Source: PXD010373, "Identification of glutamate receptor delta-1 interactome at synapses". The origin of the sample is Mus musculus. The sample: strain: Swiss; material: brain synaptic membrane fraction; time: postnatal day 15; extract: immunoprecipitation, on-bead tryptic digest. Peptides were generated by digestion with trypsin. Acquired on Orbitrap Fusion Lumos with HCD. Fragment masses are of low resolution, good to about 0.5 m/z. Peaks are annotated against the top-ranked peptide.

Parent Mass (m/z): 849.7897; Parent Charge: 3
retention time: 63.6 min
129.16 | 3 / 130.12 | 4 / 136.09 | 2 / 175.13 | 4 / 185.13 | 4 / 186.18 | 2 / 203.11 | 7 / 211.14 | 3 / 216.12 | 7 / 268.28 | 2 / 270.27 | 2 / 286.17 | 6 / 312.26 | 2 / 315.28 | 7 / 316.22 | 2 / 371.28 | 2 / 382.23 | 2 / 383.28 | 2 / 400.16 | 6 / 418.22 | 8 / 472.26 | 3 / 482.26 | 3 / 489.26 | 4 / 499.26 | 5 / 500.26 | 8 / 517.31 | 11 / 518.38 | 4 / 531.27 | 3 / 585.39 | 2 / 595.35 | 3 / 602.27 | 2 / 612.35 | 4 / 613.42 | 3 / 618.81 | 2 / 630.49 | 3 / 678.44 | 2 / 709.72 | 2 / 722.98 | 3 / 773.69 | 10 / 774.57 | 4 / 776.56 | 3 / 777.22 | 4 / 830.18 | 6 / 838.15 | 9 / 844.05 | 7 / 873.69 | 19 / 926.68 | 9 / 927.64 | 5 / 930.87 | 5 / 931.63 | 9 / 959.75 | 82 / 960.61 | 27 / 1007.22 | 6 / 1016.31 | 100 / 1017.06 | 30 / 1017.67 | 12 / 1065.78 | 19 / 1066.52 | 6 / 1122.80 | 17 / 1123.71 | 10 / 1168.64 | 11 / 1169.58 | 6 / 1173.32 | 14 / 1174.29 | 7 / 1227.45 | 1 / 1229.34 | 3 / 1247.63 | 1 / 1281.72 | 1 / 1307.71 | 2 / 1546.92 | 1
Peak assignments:
709.72: y12++
773.69: y14++
830.18: y15++
873.69: y16++
959.75: y18++
1016.31: y19++
1065.78: y20++
1122.80: y21++
1173.32: y22++
203.11: b2
418.22: b4
517.31: b5
630.49: b6
129.16: y1-H2O
130.12: y1-NH3
1007.22: y19-H2O++
185.13: b2-H2O
286.17: b3-H2O
400.16: b4-H2O
499.26: b5-H2O
500.26: b5-NH3
612.35: b6-H2O
585.39: b13-H2O++
175.13: a2
489.26: a5
844.05: precursor-H2O+++
518.38: b5 13C
Candidate: TTTNVLGDSLGAGIVEHLSRHELK
Confidence: almost certain, 99%
Molecular formula: C109H183N33O37 | Theoretical neutral mass: 2546.3453 Da | Cleavages seen: 9 of 23 | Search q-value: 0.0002 | Protein: Excitatory amino acid transporter 1 (Slc1a3, P56564) | Residues: 480-503 | Order taken from the database: G7-D8, G11-A12, G13-K24